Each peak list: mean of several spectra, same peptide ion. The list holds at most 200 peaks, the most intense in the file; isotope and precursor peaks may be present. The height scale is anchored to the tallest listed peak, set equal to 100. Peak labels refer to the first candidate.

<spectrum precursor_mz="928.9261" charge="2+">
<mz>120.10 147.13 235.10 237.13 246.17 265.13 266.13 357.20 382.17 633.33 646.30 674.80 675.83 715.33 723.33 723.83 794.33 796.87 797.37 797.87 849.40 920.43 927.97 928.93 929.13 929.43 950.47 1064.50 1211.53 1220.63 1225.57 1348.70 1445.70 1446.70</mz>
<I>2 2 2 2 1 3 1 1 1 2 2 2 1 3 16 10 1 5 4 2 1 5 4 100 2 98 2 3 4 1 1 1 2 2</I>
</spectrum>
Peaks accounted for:
147.13 y1
246.17 y2
633.33 y6
849.40 y8
950.47 y9
1064.50 y10
1211.53 y11
1348.70 y12
674.80 y12²⁺
1445.70 y13
723.33 y13²⁺
796.87 y14²⁺
265.13 b2
646.30 b5
357.20 y3-NH3
237.13 a2
120.10 immonium F
1446.70 y13 M+1
Sequence: TYFPHFNTSEGSDQVK [0.99]
Formula: C83H117N21O28; Bond coverage: 10 of 15; Order not shown by the fragments: T1-Y2, S9-E10, G11-Q14

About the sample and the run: The specimen is from Rattus norvegicus. Fragmentation by CID. Low-resolution MS/MS; allow 0.5 m/z on fragment masses.